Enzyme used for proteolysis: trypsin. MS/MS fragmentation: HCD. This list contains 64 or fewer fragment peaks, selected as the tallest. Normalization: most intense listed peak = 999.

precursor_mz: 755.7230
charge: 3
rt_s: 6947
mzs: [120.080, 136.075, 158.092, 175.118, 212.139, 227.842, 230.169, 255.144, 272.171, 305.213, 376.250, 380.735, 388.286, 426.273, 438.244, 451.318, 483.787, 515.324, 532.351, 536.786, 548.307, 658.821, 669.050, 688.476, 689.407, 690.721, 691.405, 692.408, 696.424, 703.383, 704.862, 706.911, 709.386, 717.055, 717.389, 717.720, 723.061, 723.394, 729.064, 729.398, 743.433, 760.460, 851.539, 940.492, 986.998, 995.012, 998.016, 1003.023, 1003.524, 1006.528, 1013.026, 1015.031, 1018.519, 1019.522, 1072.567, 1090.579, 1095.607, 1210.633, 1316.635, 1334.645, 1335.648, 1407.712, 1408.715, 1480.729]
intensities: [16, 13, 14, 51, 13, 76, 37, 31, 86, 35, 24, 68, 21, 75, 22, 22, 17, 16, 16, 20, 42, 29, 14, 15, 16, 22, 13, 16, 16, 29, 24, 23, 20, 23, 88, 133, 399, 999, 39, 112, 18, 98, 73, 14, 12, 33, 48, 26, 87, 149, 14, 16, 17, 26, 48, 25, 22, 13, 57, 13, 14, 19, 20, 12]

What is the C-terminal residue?
Residue: arginine (R).

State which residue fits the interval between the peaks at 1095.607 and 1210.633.
The step is 115.026; aspartate (D) has residue mass 115.027 and matches it.

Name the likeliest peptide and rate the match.
[+304.2071]-ARLDQS[+79.9663]DEDFK[+304.2071]PR
Confidence: 99%

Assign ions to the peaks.
imm F (120.080) | y1-NH3 (158.092) | y1 (175.118) | y2-NH3 (255.144) | y2 (272.171) | cleaved tag (305.213) | b1 (376.250) | b4 2+ (380.735) | y4 2+ (426.273) | y5 2+ (483.787) | b2-NH3 (515.324) | b2 (532.351) | b7-H3PO4 2+ (536.786) | y6 2+ (548.307) | b9-H3PO4 2+ (658.821) | prec-H3PO4 3+ (723.061) | prec-H3PO4 3+ isotope (723.394) | b4-NH3 (743.433) | b4 (760.460) | y4 (851.539) | b7-H3PO4 (1072.567) | y6 (1095.607) | y7 (1210.633) | b9-H3PO4 (1316.635) | y9-H3PO4 (1407.712) | y9-H3PO4 isotope (1408.715)